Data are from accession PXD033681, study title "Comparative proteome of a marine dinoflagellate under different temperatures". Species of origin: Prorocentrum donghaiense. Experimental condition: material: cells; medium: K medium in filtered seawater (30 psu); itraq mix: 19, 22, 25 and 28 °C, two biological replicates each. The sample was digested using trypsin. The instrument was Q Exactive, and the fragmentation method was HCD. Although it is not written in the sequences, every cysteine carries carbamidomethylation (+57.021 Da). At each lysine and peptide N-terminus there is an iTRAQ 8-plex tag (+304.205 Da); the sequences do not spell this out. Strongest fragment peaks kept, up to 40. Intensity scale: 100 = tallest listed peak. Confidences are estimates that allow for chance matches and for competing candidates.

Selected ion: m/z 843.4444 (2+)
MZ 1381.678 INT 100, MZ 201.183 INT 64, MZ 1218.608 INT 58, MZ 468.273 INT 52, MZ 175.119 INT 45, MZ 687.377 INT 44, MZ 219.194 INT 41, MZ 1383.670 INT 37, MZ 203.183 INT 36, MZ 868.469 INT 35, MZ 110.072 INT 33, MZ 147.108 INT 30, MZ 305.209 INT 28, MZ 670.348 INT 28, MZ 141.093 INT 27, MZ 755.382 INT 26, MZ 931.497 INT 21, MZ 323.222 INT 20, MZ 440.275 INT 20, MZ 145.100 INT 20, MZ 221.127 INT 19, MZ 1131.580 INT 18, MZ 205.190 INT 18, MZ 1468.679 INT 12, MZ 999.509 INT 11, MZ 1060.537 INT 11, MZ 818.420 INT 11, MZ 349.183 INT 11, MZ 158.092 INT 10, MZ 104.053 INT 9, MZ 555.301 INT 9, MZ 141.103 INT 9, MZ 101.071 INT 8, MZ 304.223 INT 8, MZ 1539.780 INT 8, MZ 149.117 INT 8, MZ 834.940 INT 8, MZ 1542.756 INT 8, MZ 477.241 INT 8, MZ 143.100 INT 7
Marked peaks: 101.071 imm(Q); 104.053 imm(M); 158.092 y1-NH3; 175.119 y1; 440.275 a1; 468.273 b1; 477.241 y4; 555.301 b2; 670.348 y6-NH3; 687.377 y6; 755.382 b4; 818.420 y7; 834.940 precursor-NH3^2; 868.469 b5; 931.497 y8; 999.509 b6; 1060.537 y9; 1131.580 y10; 1218.608 y11
Suggested sequence: YSAELMPLSSQR (99%)
Modified residues: only the fixed ones | Calculated mass: 1684.8761 Da | Bond coverage: 8 of 11 | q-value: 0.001 | Protein match: Uncharacterized protein (PCOR1329_LOCUS37060, A0ABN9TA17) | Neutral mass: 1684.874 Da | Order taken from the database: P7-L8, S9-Q11